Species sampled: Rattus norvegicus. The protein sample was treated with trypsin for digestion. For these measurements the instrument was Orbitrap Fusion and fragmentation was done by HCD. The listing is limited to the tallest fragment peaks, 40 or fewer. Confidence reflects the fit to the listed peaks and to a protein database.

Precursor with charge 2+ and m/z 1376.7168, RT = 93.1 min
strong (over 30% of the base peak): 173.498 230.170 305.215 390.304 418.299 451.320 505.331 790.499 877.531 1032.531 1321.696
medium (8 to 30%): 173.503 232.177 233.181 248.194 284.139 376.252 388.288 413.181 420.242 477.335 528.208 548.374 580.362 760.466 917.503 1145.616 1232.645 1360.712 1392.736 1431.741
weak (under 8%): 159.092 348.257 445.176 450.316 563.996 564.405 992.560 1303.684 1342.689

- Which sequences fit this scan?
  [+304.2071]-LSPWEDLSQAPTMDSPLEK[+304.2071] - 99%

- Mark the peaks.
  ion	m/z
y1	451.320
y2	580.362
y4	790.499
y5	877.531
y6	992.560
y9	1321.696
y10	1392.736
b1	418.299
b2	505.331
b5	917.503
b6	1032.531
b7	1145.616
b8	1232.645
b9	1360.712
b10	1431.741
y9-H2O	1303.684
b9-H2O	1342.689
a1	390.304
a2	477.335
PW internal	284.139
PWE internal	413.181
PTMD internal	445.176
PWED internal	528.208
immonium W	159.092
tag ion	305.215

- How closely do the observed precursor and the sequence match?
  Theoretical m/z = 1376.7216, thus error = -3.5 ppm.